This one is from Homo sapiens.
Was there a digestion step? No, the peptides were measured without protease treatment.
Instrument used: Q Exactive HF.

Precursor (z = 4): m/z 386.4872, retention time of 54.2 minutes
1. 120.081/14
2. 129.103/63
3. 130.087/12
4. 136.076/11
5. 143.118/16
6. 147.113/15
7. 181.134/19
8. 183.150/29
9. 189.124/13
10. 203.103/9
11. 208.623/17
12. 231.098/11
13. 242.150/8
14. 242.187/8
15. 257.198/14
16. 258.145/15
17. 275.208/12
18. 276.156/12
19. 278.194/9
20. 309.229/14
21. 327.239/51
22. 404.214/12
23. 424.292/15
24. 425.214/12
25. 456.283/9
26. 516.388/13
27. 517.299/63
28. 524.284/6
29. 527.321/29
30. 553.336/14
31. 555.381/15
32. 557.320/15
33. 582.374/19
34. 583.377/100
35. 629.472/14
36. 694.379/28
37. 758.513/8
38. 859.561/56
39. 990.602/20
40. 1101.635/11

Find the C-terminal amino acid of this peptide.
Lysine (K).

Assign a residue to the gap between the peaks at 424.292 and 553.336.
Observed difference: 129.044. Matching residue: glutamate (E). Residue mass: 129.043.

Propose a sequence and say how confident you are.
{"KVVPEMTEILKKK": "99%"}

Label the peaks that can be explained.
* 129.103 = y1-18
* 130.087 = y1-17
* 147.113 = y1
* 257.198 = y2-18
* 275.208 = y2
* 309.229 = b3-18
* 327.239 = b3
* 424.292 = b4
* 516.388 = y4
* 553.336 = b5
* 629.472 = y5
* 758.513 = y6
* 859.561 = y7
* 990.602 = y8
* 1101.635 = y9-18

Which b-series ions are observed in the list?
b3, b4 and b5.